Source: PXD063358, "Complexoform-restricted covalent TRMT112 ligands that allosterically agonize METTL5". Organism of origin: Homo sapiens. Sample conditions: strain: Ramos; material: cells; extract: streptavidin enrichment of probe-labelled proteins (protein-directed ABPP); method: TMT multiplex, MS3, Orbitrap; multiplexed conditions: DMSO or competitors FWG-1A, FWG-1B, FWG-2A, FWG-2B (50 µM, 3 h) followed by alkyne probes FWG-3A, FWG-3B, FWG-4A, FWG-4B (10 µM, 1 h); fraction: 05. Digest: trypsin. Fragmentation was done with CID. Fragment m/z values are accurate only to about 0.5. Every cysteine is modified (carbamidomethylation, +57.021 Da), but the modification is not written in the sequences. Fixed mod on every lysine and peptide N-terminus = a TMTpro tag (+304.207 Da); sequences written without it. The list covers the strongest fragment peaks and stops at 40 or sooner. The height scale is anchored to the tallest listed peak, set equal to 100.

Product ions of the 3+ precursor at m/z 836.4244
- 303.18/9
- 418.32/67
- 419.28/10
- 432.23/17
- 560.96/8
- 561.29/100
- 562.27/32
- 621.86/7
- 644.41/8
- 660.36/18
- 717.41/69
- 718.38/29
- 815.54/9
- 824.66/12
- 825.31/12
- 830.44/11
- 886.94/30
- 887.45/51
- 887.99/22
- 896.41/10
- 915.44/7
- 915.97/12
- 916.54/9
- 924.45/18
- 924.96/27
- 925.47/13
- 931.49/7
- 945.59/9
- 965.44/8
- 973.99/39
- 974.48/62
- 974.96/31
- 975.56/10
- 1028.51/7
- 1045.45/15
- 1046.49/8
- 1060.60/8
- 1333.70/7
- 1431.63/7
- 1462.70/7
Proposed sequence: IPETSLDCLENTLGVEEQR
P(correct): 0.99
Could also be: -
Chemical formula: C99[13C]7H176N26[15N]2O39S | Calculated mass: 2506.2546 Da | Error: -1.3 ppm | Matched intensity: 69% | Bonds covered: 12 of 18 | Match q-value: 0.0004 | Protein match: Dynamin-binding protein (DNMBP, Q6XZF7) | Protein positions: 320-338 | Organism: Homo sapiens | Residues the ladder does not order: P2-L6, C8-L9, Q18-R19
Ions assigned: 303.18 is y2 | 418.32 is b1 | 419.28 is b1 iso1 | 432.23 is y3 | 561.29 is y4 | 562.27 is y4 iso1 | 660.36 is y5 | 717.41 is y6 | 718.38 is y6 iso1 | 830.44 is y7 | 887.45 is b13-H2O++ | 896.41 is b13++ | 915.44 is b14-H2O++ | 924.96 is b14++ | 931.49 is y8 | 945.59 is b6 | 974.48 is b15++ | 1028.51 is y9-NH3 | 1045.45 is y9 or y18++ | 1060.60 is b7 | 1333.70 is b9 | 1462.70 is b10